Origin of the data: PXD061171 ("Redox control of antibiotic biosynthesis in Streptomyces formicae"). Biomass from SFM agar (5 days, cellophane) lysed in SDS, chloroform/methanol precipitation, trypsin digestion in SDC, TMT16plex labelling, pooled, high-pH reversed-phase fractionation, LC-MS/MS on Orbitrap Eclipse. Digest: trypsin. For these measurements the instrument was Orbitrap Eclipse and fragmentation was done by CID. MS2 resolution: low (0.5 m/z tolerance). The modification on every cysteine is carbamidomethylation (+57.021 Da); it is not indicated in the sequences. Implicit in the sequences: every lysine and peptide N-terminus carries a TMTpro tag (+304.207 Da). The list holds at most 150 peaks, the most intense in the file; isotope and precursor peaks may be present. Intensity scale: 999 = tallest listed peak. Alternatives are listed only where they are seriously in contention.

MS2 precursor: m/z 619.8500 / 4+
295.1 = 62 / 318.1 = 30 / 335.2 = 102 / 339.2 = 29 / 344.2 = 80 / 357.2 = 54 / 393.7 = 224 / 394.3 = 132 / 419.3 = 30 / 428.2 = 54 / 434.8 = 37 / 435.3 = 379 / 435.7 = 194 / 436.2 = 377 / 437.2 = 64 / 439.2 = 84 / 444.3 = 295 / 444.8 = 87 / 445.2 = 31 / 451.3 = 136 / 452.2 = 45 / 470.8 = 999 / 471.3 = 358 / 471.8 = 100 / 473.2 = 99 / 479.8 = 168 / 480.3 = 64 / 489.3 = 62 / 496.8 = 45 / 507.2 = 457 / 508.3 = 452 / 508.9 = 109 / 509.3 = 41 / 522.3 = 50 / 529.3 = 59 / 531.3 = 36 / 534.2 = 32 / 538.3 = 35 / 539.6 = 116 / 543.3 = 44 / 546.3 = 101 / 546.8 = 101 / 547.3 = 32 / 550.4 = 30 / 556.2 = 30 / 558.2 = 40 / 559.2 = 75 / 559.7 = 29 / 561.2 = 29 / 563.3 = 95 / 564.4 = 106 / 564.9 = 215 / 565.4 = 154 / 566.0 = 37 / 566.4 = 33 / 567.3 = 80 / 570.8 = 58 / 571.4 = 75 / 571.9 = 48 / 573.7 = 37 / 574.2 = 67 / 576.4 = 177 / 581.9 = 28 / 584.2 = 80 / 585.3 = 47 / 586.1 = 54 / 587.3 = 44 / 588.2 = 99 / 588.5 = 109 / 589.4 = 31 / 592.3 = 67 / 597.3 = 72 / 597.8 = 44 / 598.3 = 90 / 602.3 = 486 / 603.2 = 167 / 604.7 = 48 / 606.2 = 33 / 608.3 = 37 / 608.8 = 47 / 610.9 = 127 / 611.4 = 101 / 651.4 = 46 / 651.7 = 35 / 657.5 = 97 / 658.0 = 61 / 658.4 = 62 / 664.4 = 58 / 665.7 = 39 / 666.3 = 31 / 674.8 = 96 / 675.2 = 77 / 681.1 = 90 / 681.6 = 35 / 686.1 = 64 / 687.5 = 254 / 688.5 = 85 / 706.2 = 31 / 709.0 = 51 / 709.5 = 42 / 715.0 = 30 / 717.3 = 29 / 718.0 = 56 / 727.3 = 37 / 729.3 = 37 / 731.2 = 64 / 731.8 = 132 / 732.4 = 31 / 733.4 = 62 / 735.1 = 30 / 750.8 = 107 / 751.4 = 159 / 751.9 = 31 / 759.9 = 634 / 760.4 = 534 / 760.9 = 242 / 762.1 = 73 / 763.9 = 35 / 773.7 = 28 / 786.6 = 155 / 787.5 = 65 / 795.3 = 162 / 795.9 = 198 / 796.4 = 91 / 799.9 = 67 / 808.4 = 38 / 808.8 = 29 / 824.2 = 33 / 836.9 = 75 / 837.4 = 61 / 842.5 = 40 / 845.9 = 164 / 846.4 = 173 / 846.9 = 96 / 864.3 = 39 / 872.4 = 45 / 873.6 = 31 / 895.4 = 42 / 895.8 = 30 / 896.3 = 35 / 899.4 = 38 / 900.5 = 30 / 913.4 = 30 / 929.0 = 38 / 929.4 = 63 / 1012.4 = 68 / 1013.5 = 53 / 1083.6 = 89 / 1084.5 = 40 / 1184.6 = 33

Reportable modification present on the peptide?
Nope.

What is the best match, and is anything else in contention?
ALVVVTAGLDATEAGALLATCR
Conf.: high, 99%

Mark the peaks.
- y2, 335.2
- y3, 436.2
- y3 13C, 437.2
- b2-H2O, 471.3
- y4, 507.2
- b3, 588.5
- b3 13C, 589.4
- y5-H2O, 602.3
- y13^2, 674.8
- b4, 687.5
- b4 13C, 688.5
- y6, 733.4
- y15^2, 759.9
- b5 or y16-H2O^2, 786.6
- y16^2, 795.3
- y17^2, 846.4

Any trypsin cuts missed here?
There are none.

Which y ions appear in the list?
y2, y3, y4, y6, y13, y15, y16 and y17.

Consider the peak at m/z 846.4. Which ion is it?
Assignment for m/z 846.4: y17^2, i.e. the last 17 residues (TAGLDATEAGALLATCR), charge 2+.